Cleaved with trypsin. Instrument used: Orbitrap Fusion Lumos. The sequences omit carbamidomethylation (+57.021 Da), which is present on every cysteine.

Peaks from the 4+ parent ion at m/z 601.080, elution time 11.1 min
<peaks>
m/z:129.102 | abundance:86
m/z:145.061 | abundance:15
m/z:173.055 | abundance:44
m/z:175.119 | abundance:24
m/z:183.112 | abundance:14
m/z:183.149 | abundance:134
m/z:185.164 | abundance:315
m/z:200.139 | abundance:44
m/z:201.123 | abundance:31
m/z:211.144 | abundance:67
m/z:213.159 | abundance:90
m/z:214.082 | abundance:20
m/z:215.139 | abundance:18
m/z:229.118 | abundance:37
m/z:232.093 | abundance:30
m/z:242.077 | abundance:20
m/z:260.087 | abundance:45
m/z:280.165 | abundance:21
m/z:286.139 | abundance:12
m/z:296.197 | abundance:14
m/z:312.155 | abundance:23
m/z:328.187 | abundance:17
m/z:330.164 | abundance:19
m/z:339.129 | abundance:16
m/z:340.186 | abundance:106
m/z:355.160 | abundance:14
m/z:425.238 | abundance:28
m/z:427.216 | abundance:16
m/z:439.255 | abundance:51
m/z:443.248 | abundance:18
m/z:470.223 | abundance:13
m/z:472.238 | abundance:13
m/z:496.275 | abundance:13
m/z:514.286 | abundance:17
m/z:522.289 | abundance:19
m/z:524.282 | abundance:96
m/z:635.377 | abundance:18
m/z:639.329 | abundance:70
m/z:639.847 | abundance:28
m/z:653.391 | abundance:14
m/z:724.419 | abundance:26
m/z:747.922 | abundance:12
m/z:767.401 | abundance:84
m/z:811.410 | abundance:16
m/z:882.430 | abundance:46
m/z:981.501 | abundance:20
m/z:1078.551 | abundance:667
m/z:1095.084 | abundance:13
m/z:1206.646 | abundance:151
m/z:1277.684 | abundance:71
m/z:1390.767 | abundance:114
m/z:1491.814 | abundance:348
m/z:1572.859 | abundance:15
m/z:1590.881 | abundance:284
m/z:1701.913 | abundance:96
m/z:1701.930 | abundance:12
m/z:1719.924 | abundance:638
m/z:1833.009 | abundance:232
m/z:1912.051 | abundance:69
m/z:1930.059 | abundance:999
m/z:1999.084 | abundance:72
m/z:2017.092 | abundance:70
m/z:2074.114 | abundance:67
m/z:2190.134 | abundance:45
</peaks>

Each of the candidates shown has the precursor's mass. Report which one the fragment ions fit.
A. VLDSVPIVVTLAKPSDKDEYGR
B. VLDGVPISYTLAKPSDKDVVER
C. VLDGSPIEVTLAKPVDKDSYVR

Answer C: VLDGSPIEVTLAKPVDKDSYVR. The b and y ions that match come to 7 for A, 7 for B and 20 for C.

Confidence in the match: 99%
Annotated peaks: {"int GS": 145.061, "int DG": 173.055, "y(1)": 175.119, "int VT-H2O": 183.112, "int PI-CO": 183.149, "a(2)": 185.164, "int AK": 200.139, "int VT": 201.123, "int PI": 211.144, "b(2)": 213.159, "int TL": 215.139, "int LD": 229.118, "int DGS-H2O": 242.077, "int DGS": 260.087, "int LDG": 286.139, "int PVD": 312.155, "b(3)": 328.187, "int EVT": 330.164, "int PIE": 340.186, "int SPIE": 427.216, "int PIEV": 439.255, "int IEVT": 443.248, "b(5)": 472.238, "y(4)": 524.282, "y(6)": 767.401, "y(7)": 882.430, "y(8)": 981.501, "y(9)": 1078.551, "y(20)^2": 1095.084, "y(10)": 1206.646, "y(11)": 1277.684, "y(12)": 1390.767, "y(13)": 1491.814, "y(14)-H2O": 1572.859, "y(14)": 1590.881, "y(15)-H2O": 1701.913, "y(15)": 1719.924, "y(16)": 1833.009, "y(17)-H2O": 1912.051, "y(17)": 1930.059, "y(18)-H2O": 1999.084, "y(18)": 2017.092, "y(19)": 2074.114}